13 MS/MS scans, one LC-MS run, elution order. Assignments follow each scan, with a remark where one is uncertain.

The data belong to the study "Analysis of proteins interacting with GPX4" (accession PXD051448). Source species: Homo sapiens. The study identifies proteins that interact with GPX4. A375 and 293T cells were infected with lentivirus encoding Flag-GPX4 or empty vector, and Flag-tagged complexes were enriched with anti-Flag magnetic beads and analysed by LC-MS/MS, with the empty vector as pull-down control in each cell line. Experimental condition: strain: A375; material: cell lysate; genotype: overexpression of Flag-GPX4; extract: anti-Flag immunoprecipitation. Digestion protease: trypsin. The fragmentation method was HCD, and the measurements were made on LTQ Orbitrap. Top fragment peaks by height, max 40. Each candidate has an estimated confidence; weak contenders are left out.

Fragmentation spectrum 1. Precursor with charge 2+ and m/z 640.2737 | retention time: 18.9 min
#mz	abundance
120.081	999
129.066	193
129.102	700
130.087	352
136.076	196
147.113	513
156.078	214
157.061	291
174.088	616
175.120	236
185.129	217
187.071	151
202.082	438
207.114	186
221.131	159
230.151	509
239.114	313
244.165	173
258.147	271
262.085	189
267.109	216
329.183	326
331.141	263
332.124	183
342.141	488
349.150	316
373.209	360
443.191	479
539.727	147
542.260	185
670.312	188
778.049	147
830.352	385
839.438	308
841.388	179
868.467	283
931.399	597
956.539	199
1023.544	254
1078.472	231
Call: NSFTC[+57.0215]QVTHEG
P(correct): 99%
Competing matches: none
Calculated monoisotopic mass: 1278.5299 Da | Cleavages seen: 7 of 10 | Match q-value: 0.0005
Matched peaks: 120.081 imm F, 174.088 a2, 187.071 y2-H2O, 202.082 b2, 239.114 TH internal, 262.085 TC[+57.0215] internal, 267.109 HE internal, 329.183 QVT internal, 331.141 b3-H2O, 332.124 b3-NH3, 342.141 y3, 349.150 b3, 443.191 y4, 539.727 y9(2+), 542.260 y5, 670.312 y6, 830.352 y7, 931.399 y8, 1078.472 y9

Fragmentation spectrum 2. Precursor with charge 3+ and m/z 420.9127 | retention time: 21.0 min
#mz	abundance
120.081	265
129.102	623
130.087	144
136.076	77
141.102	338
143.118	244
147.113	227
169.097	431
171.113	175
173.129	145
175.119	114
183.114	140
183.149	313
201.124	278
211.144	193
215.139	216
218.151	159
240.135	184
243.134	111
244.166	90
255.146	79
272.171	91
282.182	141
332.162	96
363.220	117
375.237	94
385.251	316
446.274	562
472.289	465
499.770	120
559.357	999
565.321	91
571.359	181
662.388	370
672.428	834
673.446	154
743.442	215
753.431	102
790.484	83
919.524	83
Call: IEVEKP[+15.9949]FAIAK
P(correct): 70%
Competing matches: other (30%)
Matched peaks: 120.081 imm F, 129.102 y1-H2O, 130.087 y1-NH3, 147.113 y1, 201.124 y2-NH3, 215.139 a2, 218.151 y2, 243.134 b2, 332.162 P[+15.9949]FA internal, 565.321 y10-H2O(2+), 662.388 y6, 790.484 y7, 919.524 y8

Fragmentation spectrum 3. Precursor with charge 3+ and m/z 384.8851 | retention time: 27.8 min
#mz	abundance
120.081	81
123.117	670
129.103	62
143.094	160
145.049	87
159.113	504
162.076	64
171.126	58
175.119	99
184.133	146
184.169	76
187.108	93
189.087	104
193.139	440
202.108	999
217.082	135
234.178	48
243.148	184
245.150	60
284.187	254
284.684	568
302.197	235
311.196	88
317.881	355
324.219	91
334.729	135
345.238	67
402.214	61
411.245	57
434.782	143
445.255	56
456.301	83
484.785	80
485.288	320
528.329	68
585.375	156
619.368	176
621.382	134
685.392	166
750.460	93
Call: no reliable match

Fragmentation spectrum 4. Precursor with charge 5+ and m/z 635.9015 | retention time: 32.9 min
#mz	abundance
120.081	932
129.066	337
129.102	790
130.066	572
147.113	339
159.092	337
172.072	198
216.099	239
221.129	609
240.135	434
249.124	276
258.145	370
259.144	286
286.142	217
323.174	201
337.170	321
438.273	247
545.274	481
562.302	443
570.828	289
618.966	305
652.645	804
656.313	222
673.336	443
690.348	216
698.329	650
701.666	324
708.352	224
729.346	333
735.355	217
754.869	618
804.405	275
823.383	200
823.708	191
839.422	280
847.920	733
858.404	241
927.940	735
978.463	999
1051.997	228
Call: KETWQQGNTFTC[+57.0215]SVLHEGLHNHH[+57.0215]TEK
P(correct): 25%
Competing matches: KETWQQGNTFTC[+57.0215]SVLHEGLHNH[+57.0215]HTEK (25%); KETWQQGNTFTC[+57.0215]SVLHEGLH[+57.0215]NHHTEK (10%); KETWQQGNTFTC[+57.0215]SVLHEGLHNHHTE[+57.0215]K (10%); other (30%)
Too few site-determining ions to place the modification firmly.
Matched peaks (top candidate): 120.081 imm F, 129.102 y1-H2O, 130.066 y2-NH3(2+), 147.113 y1, 159.092 imm W, 172.072 GN internal, 216.099 NT internal, 221.129 TF-CO internal, 240.135 b2-H2O, 249.124 TF internal, 258.145 b2, 286.142 y4(2+), 337.170 b5(2+), 545.274 b4, 618.966 y15(3+), 652.645 y16(3+), 656.313 b5-NH3, 673.336 b5, 698.329 y11(2+), 701.666 y17(3+), 708.352 y5, 735.355 y18(3+), 754.869 y12(2+), 804.405 y13(2+), 823.383 b21(3+), 839.422 y14-NH3(2+), 847.920 y14(2+), 858.404 b7, 927.940 y15(2+), 978.463 y16(2+), 1051.997 y17(2+)

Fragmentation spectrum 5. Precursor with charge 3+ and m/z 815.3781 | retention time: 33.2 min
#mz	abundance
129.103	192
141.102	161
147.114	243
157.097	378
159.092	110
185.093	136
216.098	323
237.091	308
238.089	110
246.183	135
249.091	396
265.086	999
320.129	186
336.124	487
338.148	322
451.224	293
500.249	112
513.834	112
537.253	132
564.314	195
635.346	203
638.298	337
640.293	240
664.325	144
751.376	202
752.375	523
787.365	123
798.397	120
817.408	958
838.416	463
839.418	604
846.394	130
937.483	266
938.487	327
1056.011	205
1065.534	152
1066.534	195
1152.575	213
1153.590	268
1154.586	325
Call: TMSPTKEEMTQNEVSITC[+57.0215]MVK
P(correct): 90%
Competing matches: none
Calculated monoisotopic mass: 2443.1103 Da | Cleavages seen: 9 of 20 | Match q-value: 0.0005
Matched peaks: 129.103 y1-H2O, 147.114 y1, 246.183 y2, 320.129 b3, 537.253 y4, 638.298 y5, 751.376 y6, 838.416 y7, 937.483 y8, 1066.534 y9

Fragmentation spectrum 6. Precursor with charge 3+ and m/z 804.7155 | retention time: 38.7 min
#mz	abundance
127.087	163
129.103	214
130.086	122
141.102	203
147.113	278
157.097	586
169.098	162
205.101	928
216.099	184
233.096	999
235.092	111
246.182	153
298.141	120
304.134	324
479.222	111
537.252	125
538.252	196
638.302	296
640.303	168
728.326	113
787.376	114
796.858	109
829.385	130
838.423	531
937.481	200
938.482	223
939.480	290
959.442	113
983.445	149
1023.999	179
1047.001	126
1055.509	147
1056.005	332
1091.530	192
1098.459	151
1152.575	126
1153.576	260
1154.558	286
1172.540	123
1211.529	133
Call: TMAPPKEEM[+15.9949]TQSQVSITC[+57.0215]MVK
P(correct): 95%
Competing matches: none
Calculated monoisotopic mass: 2411.1205 Da | Cleavages seen: 10 of 20 | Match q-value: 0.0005
Matched peaks: 129.103 y1-H2O, 130.086 y1-NH3, 141.102 AP-CO internal, 147.113 y1, 169.098 AP internal, 205.101 a2, 216.099 QS internal, 233.096 b2, 246.182 y2, 304.134 b3, 537.252 y4, 638.302 y5, 728.326 PPKEEM[+15.9949] internal, 829.385 y14(2+), 838.423 y7, 937.481 y8, 938.482 y8 iso1, 1152.575 y10

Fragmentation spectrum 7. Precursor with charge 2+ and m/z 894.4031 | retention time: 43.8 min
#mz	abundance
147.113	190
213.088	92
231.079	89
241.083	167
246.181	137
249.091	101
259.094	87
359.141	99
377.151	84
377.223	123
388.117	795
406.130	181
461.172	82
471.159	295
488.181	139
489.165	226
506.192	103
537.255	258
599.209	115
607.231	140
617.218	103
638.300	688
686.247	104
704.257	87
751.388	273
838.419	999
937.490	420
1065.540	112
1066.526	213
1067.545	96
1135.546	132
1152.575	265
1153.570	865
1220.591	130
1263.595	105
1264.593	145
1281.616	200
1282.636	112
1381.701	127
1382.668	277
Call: EEM[+15.9949]TQSQ[+0.9840]VSITC[+57.0215]MVK
P(correct): 98%
Competing matches: none
Calculated monoisotopic mass: 1786.7787 Da | Cleavages seen: 13 of 14 | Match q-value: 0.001
Matched peaks: 147.113 y1, 231.079 M[+15.9949]T-H2O internal, 241.083 b2-H2O, 246.181 y2, 249.091 M[+15.9949]T internal, 259.094 b2, 359.141 M[+15.9949]TQ-H2O internal, 377.151 M[+15.9949]TQ internal, 377.223 y3, 388.117 b3-H2O, 406.130 b3, 489.165 b4-H2O, 506.192 EM[+15.9949]TQ internal, 537.255 y4, 638.300 y5, 704.257 b6-H2O, 751.388 y6, 838.419 y7, 937.490 y8, 1066.526 y9, 1135.546 y10-H2O, 1153.570 y10, 1264.593 y11-NH3, 1281.616 y11, 1382.668 y12

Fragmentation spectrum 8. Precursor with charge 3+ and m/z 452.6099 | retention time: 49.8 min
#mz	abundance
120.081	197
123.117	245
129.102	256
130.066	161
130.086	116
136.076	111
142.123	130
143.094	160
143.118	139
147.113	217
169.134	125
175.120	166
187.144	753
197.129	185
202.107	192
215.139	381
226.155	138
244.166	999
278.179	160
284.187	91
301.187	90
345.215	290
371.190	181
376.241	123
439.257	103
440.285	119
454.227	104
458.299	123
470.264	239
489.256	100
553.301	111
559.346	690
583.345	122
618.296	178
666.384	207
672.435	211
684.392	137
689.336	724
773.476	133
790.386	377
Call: [+26.0157]-TKDVLTITLTPK
P(correct): 85%
Competing matches: other (15%)
Calculated monoisotopic mass: 1354.8072 Da | Cleavages seen: 9 of 11 | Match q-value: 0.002
Matched peaks: 129.102 y1-H2O, 130.086 y1-NH3, 147.113 y1, 187.144 LT-CO internal, 197.129 LT-H2O internal, 215.139 LT internal, 226.155 y2-H2O, 244.166 y2, 345.215 y3, 371.190 b3, 440.285 y4-H2O, 458.299 y4, 470.264 b4, 559.346 y5, 583.345 b5, 666.384 b6-H2O, 672.435 y6, 684.392 b6, 773.476 y7

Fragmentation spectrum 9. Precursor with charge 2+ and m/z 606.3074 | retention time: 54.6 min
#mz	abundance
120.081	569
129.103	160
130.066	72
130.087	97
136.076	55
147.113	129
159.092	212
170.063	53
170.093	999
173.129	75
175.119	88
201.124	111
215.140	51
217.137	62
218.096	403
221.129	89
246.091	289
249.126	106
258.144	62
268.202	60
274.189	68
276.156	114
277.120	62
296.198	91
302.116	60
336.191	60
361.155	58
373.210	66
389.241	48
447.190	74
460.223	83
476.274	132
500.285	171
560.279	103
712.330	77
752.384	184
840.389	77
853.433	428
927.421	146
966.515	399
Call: [+57.0215]-GMITFESIEK
P(correct): 65%
Competing matches: other (35%)
Matched peaks: 120.081 imm F, 129.103 y1-H2O, 130.087 y1-NH3, 147.113 y1, 173.129 SI-CO internal, 201.124 SI internal, 215.140 IT internal, 218.096 a2, 221.129 TF-CO internal, 246.091 b2, 249.126 TF internal, 258.144 y2-H2O, 276.156 y2, 277.120 FE internal, 389.241 y3, 460.223 b4, 476.274 y4, 752.384 y6, 853.433 y7, 966.515 y8

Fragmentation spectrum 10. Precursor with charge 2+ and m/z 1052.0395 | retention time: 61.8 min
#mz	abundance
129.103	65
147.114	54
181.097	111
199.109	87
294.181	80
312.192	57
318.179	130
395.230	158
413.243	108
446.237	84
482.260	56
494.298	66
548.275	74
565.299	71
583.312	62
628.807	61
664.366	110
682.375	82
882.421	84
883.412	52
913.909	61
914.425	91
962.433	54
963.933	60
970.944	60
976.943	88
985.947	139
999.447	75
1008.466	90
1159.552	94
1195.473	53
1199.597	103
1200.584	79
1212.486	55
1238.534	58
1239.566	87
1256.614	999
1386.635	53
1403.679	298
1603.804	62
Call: STPTLTVFPPSTE[+57.0215]ELQGNK
P(correct): 20%
Competing matches: STPTLTVFPPSTEE[+57.0215]LQGNK (20%); other (60%)
Too few site-determining ions to place the modification firmly.
Matched peaks (top candidate): 129.103 y1-H2O, 147.114 y1, 181.097 TP-H2O internal, 199.109 TP internal, 294.181 PTL-H2O internal, 312.192 PTL internal, 318.179 y3, 413.243 TPTL internal, 446.237 y4, 482.260 b5-H2O, 583.312 b6-H2O, 628.807 y11(2+), 682.375 b7-H2O, 1159.552 y10, 1239.566 y11-NH3, 1256.614 y11, 1386.635 y12-NH3, 1403.679 y12, 1603.804 y14

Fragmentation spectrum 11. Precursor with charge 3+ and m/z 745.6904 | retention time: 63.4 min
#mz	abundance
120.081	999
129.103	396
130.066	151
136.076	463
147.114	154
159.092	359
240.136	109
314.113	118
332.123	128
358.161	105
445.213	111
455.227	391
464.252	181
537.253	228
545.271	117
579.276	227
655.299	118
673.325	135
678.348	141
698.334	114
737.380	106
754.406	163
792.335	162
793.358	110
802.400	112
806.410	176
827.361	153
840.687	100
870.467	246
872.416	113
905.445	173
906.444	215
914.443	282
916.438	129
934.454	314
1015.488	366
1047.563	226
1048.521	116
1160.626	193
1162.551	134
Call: KETWQQGNTFTC[+57.0215]SVLHEGL
P(correct): 90%
Competing matches: none
Calculated monoisotopic mass: 2234.0426 Da | Cleavages seen: 7 of 18 | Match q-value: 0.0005
Matched peaks: 120.081 imm F, 159.092 imm W, 240.136 b2-H2O, 455.227 y4, 537.253 b9(2+), 545.271 b4, 673.325 b5, 754.406 y7, 914.443 y8, 1015.488 y9, 1162.551 y10

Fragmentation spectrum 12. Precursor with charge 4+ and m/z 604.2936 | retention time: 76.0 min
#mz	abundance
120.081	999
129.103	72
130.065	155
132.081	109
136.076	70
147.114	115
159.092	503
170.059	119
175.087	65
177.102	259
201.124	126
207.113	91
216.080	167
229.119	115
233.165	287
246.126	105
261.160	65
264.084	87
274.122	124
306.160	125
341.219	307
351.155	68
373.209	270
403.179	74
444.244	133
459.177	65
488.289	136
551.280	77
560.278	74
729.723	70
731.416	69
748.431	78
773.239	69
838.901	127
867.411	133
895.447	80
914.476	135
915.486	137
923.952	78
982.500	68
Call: [+57.0215]-FSWFIDDVEVHTAQTHAPEK
P(correct): 15%
Competing matches: FSWFID[+57.0215]DVEVHTAQTHAPEK (5%); FSWFIDD[+57.0215]VEVHTAQTHAPEK (5%); FSWFIDDVE[+57.0215]VHTAQTHAPEK (5%); other (70%)
Too few site-determining ions to place the modification firmly.
Matched peaks (top candidate): 120.081 imm F, 129.103 y1-H2O, 147.114 y1, 159.092 imm W, 177.102 a1, 201.124 ID-CO internal, 229.119 ID internal, 233.165 FI-CO internal, 261.160 FI internal, 274.122 b2-H2O, 306.160 HAP internal, 373.209 y3, 444.244 y4, 459.177 DDVE internal, 551.280 y10-H2O(2+), 560.278 y10(2+), 838.901 y15(2+), 895.447 y16(2+), 982.500 y9

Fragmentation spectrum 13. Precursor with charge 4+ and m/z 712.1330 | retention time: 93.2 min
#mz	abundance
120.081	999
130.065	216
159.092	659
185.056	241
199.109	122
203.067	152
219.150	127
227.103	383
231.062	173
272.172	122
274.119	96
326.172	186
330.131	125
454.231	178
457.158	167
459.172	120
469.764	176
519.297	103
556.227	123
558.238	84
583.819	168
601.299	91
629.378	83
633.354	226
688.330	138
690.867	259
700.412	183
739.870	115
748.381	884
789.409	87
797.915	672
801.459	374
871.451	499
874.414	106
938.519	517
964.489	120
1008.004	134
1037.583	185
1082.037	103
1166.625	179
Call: no confident match